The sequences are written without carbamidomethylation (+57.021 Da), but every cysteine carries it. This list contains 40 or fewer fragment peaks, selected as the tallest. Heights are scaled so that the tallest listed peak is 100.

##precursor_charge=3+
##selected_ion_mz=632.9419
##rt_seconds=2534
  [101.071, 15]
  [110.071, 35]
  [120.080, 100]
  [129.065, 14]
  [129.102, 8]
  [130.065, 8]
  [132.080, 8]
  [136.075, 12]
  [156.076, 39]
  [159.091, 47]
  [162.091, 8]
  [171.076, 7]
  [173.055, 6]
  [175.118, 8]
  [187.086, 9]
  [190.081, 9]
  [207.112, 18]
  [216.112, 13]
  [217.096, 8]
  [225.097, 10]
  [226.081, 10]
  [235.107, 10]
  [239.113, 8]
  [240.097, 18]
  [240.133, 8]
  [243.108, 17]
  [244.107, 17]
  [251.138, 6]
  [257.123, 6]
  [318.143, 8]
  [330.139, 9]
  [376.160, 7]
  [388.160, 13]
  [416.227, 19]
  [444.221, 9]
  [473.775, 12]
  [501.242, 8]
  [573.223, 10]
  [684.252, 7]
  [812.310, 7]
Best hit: FSTSFNQQQQQNESSH (90%)
Modifications: none | Formula: C78H113N25O31 | Calculated mass: 1895.8034 Da | Bonds covered: 5 of 15 | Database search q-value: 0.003
Labelled peaks: 156.076 = y_1 | 243.108 = y_2 | 330.139 = y_3 | 573.223 = y_5 | 235.107 = b_2 | 225.097 = y_2-H2O | 684.252 = y_6-NH3 | 812.310 = y_7-NH3 | 217.096 = b_2-H2O | 318.143 = b_3-H2O | 207.112 = a_2 | 257.123 = int QQ | 101.071 = imm. Q | 110.071 = imm. H | 120.080 = imm. F

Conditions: Species of origin: Brugia malayi. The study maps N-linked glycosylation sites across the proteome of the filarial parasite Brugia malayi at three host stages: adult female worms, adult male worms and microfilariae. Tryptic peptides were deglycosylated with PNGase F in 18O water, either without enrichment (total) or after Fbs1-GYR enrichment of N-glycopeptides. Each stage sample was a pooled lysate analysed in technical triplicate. Conditions of this sample: material: microfilariae; time: microfilariae; treatment: PNGase F deglycosylation in 18O water; extract: total tryptic peptides (no enrichment). The sample was digested using trypsin. The instrument in this experiment was Q Exactive; ions were fragmented by HCD.